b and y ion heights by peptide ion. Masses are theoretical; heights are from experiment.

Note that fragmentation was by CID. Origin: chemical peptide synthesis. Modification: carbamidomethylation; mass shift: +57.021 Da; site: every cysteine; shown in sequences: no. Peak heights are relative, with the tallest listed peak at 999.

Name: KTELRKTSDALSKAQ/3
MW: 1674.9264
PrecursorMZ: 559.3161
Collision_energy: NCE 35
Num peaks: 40
173.608 1 y3^2
217.124 3 y4^2
218.114 55 y2
230.150 7 b2
273.666 1 y5^2
309.184 4 y6^2
346.208 24 y3
359.193 15 b3
366.698 3 y7^2
378.740 27 b6^2
429.264 13 b7^2
433.241 97 y4
472.277 13 b4
472.780 49 b8^2
524.785 100 y10^2
530.293 297 b9^2
546.325 81 y5
565.812 12 b10^2
602.836 32 y11^2
617.362 220 y6
622.354 133 b11^2
628.378 30 b5
659.378 192 y12^2
665.870 168 b12^2
723.899 171 y13^2
729.917 266 b13^2
732.389 40 y7
756.473 305 b6
765.436 586 b14^2
774.423 999 y14^2
819.421 33 y8
857.520 4 b7
920.468 15 y9
944.552 4 b8
1048.563 5 y10
1059.579 8 b9
1130.616 2 b10
1204.664 1 y11
1243.700 5 b11
1330.733 2 b12

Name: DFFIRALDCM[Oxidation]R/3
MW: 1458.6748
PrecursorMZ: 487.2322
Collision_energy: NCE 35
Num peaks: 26
161.581 1 y2^2
175.119 20 y1
241.596 3 y3^2
263.103 129 b2
299.110 14 y4^2
322.154 3 y2
340.182 13 b5^2
355.652 8 y5^2
375.700 6 b6^2
391.170 10 y6^2
410.171 58 b3
432.242 50 b7^2
469.221 128 y7^2
482.185 7 y3
523.255 5 b4
525.763 208 y8^2
569.771 4 b9^2
597.212 74 y4
599.297 999 y9^2
672.831 20 y10^2
679.356 7 b5
710.296 5 y5
750.393 9 b6
781.333 3 y6
863.477 3 b7
978.504 1 b8

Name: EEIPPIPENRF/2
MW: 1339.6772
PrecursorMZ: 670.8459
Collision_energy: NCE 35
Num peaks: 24
259.092 40 b2
322.187 5 y2
331.666 2 y5^2
372.177 41 b3
388.208 4 y6^2
436.230 17 y3
469.229 8 b4
485.261 999 y8^2
541.803 90 y9^2
565.273 9 y4
566.282 27 b5
588.306 57 b10^2
606.325 6 y10^2
662.326 469 y5
679.366 79 b6
775.410 6 y6
776.419 6 b7
872.462 43 y7
905.461 5 b8
969.515 203 y8
1019.504 2 b9
1082.599 6 y9
1175.605 5 b10
1211.642 1 y10

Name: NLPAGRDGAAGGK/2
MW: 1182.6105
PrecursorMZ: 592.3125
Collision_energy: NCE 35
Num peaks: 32
204.134 59 y2
228.134 71 b2
261.156 177 y3
288.143 49 y7^2
305.177 33 b6^2
325.187 21 b3
332.193 89 y4
366.193 37 y8^2
391.201 36 b8^2
394.704 31 y9^2
396.224 72 b4
403.230 150 y5
430.223 70 y10^2
453.246 49 b5
460.251 168 y6
462.238 41 b10^2
478.749 999 y11^2
519.260 134 b12^2
535.291 221 y12^2
575.278 672 y7
609.347 77 b6
724.374 126 b7
731.379 49 y8
781.395 37 b8
788.401 102 y9
852.432 97 b9
859.438 86 y10
923.469 249 b10
956.491 540 y11
980.491 33 b11
1037.512 89 b12
1069.575 18 y12

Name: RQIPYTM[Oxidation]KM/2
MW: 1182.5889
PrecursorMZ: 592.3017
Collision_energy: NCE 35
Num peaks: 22
248.156 1 b4^2
278.153 161 y2
285.167 93 b2
345.153 5 y5^2
380.211 31 b6^2
393.680 4 y6^2
398.251 999 b3
425.189 96 y3
450.222 3 y7^2
453.729 17 b7^2
495.304 148 b4
514.251 4 y8^2
517.776 66 b8^2
526.236 94 y4
658.367 303 b5
689.300 18 y5
759.415 370 b6
786.352 469 y6
899.437 26 y7
906.450 718 b7
1027.495 20 y8
1034.545 50 b8

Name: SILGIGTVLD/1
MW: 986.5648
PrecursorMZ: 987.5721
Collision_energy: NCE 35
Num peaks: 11
371.229 63 b4
447.245 38 y4
484.313 139 b5
504.266 134 y5
541.334 210 b6
617.350 118 y6
642.382 203 b7
674.372 337 y7
741.451 983 b8
787.456 577 y8
854.535 999 b9

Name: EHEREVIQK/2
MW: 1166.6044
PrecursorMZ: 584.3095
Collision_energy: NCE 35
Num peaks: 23
244.166 30 y4^2
267.109 84 b2
275.171 172 y2
276.630 14 b4^2
341.151 46 b5^2
386.737 11 y6^2
388.255 30 y3
390.685 75 b6^2
396.151 17 b3
447.227 47 b7^2
451.259 105 y7^2
487.324 175 y4
511.257 156 b8^2
519.788 903 y8^2
552.253 999 b4
616.366 33 y5
681.295 137 b5
772.468 183 y6
780.363 364 b6
893.448 463 b7
901.510 95 y7
1021.506 337 b8
1038.569 55 y8

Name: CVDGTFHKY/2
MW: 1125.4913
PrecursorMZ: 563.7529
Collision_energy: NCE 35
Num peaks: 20
182.081 374 y1
260.106 16 b2
297.655 4 y4^2
310.176 271 y2
348.179 28 y5^2
375.133 24 b3
409.169 99 b7^2
432.155 26 b4
434.203 54 y7^2
447.235 52 y3
473.216 999 b8^2
483.738 7 y8^2
533.202 151 b5
594.303 9 y4
680.271 23 b6
695.351 35 y5
752.373 22 y6
817.330 575 b7
867.400 10 y7
945.425 778 b8

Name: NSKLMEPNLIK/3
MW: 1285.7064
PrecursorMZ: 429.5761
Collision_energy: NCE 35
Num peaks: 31
147.113 63 y1
187.144 23 y3^2
202.082 48 b2
222.134 3 b4^2
244.166 17 y4^2
260.197 65 y2
287.655 48 b5^2
292.692 821 y5^2
330.177 37 b3
352.176 315 b6^2
357.213 62 y6^2
373.281 145 y3
400.702 3 b7^2
422.733 57 y7^2
443.261 23 b4
457.724 20 b8^2
479.276 50 y8^2
487.324 79 y4
514.266 56 b9^2
543.323 274 y9^2
570.808 33 b10^2
574.302 87 b5
584.377 999 y5
586.839 294 y10^2
703.344 140 b6
713.419 116 y6
800.397 1 b7
844.460 13 y7
914.440 5 b8
957.544 6 y8
1027.524 6 b9

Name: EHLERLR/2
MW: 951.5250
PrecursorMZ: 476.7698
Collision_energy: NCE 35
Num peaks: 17
175.119 72 y1
255.121 5 b4^2
267.109 64 b2
287.177 3 y4^2
288.203 47 y2
333.172 42 b5^2
343.719 30 y5^2
380.193 91 b3
389.714 21 b6^2
412.248 999 y6^2
444.304 150 y3
509.235 53 b4
573.347 48 y4
665.337 44 b5
686.431 67 y5
778.421 104 b6
823.490 4 y6

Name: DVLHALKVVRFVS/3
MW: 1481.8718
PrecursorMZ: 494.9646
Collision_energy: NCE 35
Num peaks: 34
205.118 4 y2
215.103 118 b2
233.126 1 b4^2
268.645 1 b5^2
304.182 9 y5^2
325.187 3 b6^2
328.187 13 b3
352.187 4 y3
353.716 62 y6^2
389.235 27 b7^2
417.763 91 y7^2
438.769 138 b8^2
465.246 41 b4
474.305 58 y8^2
488.303 4 b9^2
508.288 91 y4
509.824 88 y9^2
536.283 61 b5
566.353 14 b10^2
578.353 305 y10^2
607.356 256 y5
634.896 999 y11^2
639.888 90 b11^2
649.367 147 b6
684.430 15 y12^2
689.422 302 b12^2
706.425 198 y6
777.462 64 b7
834.520 27 y7
876.530 4 b8
947.604 18 y8
975.599 1 b9
1018.641 20 y9
1131.700 1 b10

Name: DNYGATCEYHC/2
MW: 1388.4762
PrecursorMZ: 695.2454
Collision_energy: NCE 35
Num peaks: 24
230.077 133 b2
316.107 92 y2
384.626 5 y5^2
393.140 139 b3
435.149 8 y6^2
450.162 70 b4
470.668 15 y7^2
479.171 174 y3
499.179 11 y8^2
521.199 198 b5
580.710 841 y9^2
606.225 66 b10^2
608.213 195 y4
622.247 123 b6
637.732 86 y10^2
768.244 511 y5
869.292 999 y6
911.320 58 b8
940.329 283 y7
997.350 841 y8
1074.383 47 b9
1160.414 148 y9
1211.442 75 b10
1274.457 1 y10

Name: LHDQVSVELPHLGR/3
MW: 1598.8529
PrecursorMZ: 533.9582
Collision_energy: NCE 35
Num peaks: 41
173.116 3 y3^2
175.119 14 y1
232.140 48 y2
241.645 114 y4^2
247.622 4 b4^2
251.150 258 b2
290.172 324 y5^2
297.156 3 b5^2
340.672 22 b6^2
345.224 99 y3
346.714 109 y6^2
366.177 46 b3
390.206 28 b7^2
411.235 57 y7^2
454.727 111 b8^2
460.769 49 y8^2
482.283 94 y4
494.236 37 b4
504.285 112 y9^2
511.269 75 b9^2
553.819 65 y10^2
559.796 8 b10^2
579.336 999 y5
593.304 93 b5
617.849 84 y11^2
628.325 50 b11^2
675.362 874 y12^2
680.336 59 b6
684.867 33 b12^2
692.420 124 y6
713.378 18 b13^2
743.892 35 y13^2
779.405 69 b7
821.463 138 y7
908.447 330 b8
920.531 34 y8
1007.563 70 y9
1021.531 109 b9
1106.632 22 y10
1118.584 13 b10
1255.643 1 b11

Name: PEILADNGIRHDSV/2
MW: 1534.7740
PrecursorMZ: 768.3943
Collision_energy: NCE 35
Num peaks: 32
227.103 125 b2
320.145 6 y3
340.187 293 b3
392.209 4 y7^2
449.230 18 y8^2
453.271 126 b4
457.204 136 y4
524.308 108 b5
540.296 34 b10^2
542.263 46 y10^2
598.805 41 y11^2
608.825 115 b11^2
613.305 402 y5
639.335 507 b6
655.347 431 y12^2
666.339 902 b12^2
709.855 327 b13^2
719.868 90 y13^2
726.389 77 y6
753.378 49 b7
783.411 156 y7
810.399 23 b8
897.454 999 y8
923.483 55 b9
1012.481 482 y9
1079.584 239 b10
1083.518 508 y10
1196.602 303 y11
1216.643 37 b11
1309.686 93 y12
1331.670 4 b12
1438.729 6 y13